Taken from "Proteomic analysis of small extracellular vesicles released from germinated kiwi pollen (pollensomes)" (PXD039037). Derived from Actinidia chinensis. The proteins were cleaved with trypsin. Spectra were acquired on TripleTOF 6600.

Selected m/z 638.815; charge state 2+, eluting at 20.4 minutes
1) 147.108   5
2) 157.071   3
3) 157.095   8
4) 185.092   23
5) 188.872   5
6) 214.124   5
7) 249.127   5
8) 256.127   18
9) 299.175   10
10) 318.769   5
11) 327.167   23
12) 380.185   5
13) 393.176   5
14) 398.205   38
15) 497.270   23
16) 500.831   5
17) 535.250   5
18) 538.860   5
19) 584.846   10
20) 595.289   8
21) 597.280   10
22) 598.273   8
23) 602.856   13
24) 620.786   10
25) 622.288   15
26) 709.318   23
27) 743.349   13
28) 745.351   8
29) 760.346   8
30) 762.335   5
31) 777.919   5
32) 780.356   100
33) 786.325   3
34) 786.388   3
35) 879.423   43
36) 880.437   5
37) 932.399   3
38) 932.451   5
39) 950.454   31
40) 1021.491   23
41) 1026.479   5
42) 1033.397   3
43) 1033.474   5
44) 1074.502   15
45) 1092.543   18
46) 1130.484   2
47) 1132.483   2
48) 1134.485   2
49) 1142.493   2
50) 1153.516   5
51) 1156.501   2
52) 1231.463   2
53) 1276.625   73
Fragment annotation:
| m/z | ion |
|---|---|
| 535.250 | y4+ |
| 622.288 | y5+ |
| 709.318 | y6+ |
| 780.356 | y7+ |
| 879.423 | y8+ |
| 950.454 | y9+ |
| 1021.491 | y10+ |
| 1092.543 | y11+ |
| 595.289 | y12++ |
| 185.092 | b2+ |
| 256.127 | b3+ |
| 327.167 | b4+ |
| 398.205 | b5+ |
| 497.270 | b6+ |
| 762.335 | y7-H2O+ |
| 932.451 | y9-H2O+ |
| 157.095 | a2+ |
| 1276.625 | p+ |
Candidate sequences:
1) SPAAAVASSDC[Carbamidomethyl]IK (confidence 0.99)
Chemical formula: C52H89N15O20S; Calculated mass: 1275.6129 Da; Matched intensity: 70%; Bond coverage: 9 of 12; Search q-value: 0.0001; Organism: Actinidia chinensis